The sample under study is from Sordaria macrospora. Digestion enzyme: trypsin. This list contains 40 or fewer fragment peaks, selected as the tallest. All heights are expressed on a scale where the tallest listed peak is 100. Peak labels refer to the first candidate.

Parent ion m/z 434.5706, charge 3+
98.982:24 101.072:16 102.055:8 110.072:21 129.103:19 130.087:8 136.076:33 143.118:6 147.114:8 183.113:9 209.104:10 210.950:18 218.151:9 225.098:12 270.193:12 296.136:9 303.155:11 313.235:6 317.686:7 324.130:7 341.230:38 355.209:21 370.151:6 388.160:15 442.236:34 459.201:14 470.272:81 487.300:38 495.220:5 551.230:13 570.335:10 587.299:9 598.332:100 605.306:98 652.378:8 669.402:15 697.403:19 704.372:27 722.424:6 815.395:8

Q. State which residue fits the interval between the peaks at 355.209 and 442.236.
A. Delta = 87.027; match: serine (S) (residue mass 87.032).

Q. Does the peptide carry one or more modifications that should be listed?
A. None to report.

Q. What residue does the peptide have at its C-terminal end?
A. K = lysine.

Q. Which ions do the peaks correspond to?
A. y_1 +K (147.114), y_2 +A (218.151), y_3 +H (355.209), y_4 +S (442.236), y_5 +Y (605.306), y_5²⁺ (303.155), y_6 +V (704.372), b_2 +RI (270.193), b_3 +A (341.230), b_4 +E (470.272), b_5 +Q (598.332), b_6 +V (697.403), y_1-H2O (129.103), y_1-NH3 (130.087), y_5-H2O (587.299), y_7-NH3 (815.395), a_3 (313.235), a_5 (570.335), a_6 (669.402), internal-HA (209.104), internal-SH (225.098), internal-SHA (296.136), internal-YSH-H2O (370.151), internal-YSH (388.160), internal-YSHA (459.201), imm Q (101.072), imm E (102.055), imm H (110.072), imm Y (136.076)

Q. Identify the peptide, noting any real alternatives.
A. RIAEQVYSHAK - very high, 99%